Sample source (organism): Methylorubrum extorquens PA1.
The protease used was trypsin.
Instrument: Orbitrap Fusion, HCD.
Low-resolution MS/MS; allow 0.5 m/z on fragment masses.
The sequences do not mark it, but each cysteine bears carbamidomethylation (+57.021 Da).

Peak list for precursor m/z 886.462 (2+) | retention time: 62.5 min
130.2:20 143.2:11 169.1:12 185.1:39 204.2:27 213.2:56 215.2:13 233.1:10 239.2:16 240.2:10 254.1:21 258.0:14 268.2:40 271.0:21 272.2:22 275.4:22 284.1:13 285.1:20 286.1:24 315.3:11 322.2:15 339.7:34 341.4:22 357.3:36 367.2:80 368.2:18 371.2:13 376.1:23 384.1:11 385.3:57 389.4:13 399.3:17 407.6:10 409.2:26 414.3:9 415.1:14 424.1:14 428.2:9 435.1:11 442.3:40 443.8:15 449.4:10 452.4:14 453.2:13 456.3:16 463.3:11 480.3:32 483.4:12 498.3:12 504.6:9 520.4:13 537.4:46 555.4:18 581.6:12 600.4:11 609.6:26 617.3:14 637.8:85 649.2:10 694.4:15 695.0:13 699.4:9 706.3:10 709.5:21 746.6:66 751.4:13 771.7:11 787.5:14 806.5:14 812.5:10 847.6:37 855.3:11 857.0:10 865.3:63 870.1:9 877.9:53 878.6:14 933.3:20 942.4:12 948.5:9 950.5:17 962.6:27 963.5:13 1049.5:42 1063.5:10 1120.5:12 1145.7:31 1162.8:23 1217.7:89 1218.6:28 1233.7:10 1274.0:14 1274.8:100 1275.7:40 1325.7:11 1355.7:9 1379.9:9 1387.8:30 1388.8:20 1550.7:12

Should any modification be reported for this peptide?
No modification to report.

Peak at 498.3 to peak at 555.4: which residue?
The residue matching the gap of 57.1 is glycine (G), residue mass 57.0.

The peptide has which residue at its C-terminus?
The residue is lysine (K).

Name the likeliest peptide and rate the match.
- IVATLGPASDTPEMIEK	almost certain

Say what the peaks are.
[(130.2, "y1-NH3"), (185.1, "a2"), (213.2, "b2"), (284.1, "b3"), (357.3, "a4"), (367.2, "b4-H2O"), (368.2, "b4-H2O isotope"), (385.3, "b4"), (389.4, "y3"), (480.3, "b5-H2O"), (498.3, "b5"), (520.4, "y4"), (537.4, "b6-H2O"), (555.4, "b6"), (609.6, "y11²⁺"), (637.8, "y12²⁺"), (694.4, "y13²⁺"), (746.6, "y6"), (847.6, "y7"), (877.9, "prec-H2O²⁺"), (962.6, "y8"), (963.5, "y8 isotope"), (1049.5, "y9"), (1120.5, "y10"), (1217.7, "y11"), (1218.6, "y11 isotope"), (1274.8, "y12"), (1275.7, "y12 isotope"), (1387.8, "y13"), (1388.8, "y13 isotope")]

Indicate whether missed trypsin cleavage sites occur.
Zero missed sites.

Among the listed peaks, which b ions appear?
b2, b3, b4, b5 and b6.